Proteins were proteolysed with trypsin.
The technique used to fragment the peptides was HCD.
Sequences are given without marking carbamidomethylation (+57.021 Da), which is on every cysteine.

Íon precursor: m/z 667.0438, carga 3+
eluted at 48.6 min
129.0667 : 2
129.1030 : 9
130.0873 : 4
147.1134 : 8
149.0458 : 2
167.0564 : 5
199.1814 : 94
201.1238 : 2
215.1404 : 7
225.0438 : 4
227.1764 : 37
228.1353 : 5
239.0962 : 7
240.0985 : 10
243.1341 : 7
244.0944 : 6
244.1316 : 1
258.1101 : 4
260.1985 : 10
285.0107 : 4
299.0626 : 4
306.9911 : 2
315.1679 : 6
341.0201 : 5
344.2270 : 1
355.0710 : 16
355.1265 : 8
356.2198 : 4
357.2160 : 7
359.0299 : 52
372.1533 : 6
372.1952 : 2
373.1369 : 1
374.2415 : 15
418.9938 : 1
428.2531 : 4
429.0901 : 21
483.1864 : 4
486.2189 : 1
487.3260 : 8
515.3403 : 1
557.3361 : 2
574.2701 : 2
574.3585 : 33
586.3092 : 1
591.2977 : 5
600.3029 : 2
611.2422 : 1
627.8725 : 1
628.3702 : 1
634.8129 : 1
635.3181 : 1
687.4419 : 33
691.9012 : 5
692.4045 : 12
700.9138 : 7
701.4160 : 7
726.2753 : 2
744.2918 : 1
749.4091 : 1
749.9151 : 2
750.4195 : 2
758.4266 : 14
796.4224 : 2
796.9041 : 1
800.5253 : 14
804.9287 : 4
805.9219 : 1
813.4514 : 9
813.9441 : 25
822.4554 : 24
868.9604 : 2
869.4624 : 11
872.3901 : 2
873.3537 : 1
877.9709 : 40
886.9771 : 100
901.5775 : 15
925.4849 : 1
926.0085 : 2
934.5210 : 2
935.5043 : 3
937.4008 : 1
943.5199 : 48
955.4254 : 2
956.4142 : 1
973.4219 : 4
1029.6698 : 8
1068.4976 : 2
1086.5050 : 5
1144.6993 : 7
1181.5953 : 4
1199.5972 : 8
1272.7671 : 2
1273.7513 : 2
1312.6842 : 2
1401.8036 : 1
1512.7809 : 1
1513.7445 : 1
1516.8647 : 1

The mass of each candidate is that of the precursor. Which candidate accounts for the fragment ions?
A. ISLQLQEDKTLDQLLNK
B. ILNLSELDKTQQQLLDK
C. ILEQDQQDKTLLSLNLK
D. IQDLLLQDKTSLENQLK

C fits best. Per candidate, the matched b and y ions number 7 for A, 4 for B, 24 for C and 4 for D.

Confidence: 0.99
Assignments: 147.1134 y1, 260.1985 y2, 374.2415 y3, 487.3260 y4, 574.3585 y5, 687.4419 y6, 344.2270 y6^2, 800.5253 y7, 901.5775 y8, 1029.6698 y9, 515.3403 y9^2, 1144.6993 y10, 1272.7671 y11, 700.9138 y12^2, 758.4266 y13^2, 822.4554 y14^2, 886.9771 y15^2, 943.5199 y16^2, 227.1764 b2, 356.2198 b3, 1199.5972 b10, 600.3029 b10^2, 1312.6842 b11, 813.4514 b14^2, 129.1030 y1-H2O, 130.0873 y1-NH3, 357.2160 y3-NH3, 557.3361 y5-NH3, 627.8725 y11-H2O^2, 628.3702 y11-NH3^2, 691.9012 y12-H2O^2, 692.4045 y12-NH3^2, 749.9151 y13-NH3^2, 813.9441 y14-NH3^2, 877.9709 y15-H2O^2, 934.5210 y16-H2O^2, 1181.5953 b10-H2O, 591.2977 b10-H2O^2, 804.9287 b14-NH3^2, 199.1814 a2, 201.1238 internal-LS, 215.1404 internal-TL, 228.1353 internal-LN, 240.0985 internal-EQ-H2O, 243.1341 internal-LE, 244.0944 internal-QD, 244.1316 internal-DK, 258.1101 internal-EQ, 315.1679 internal-SLN, 355.1265 internal-EQD-H2O, 372.1533 internal-QDQ, 373.1369 internal-EQD, 428.2531 internal-LSLN, 486.2189 internal-LEQD, 701.4160 y12^2 13C, 750.4195 y13-NH3^2 13C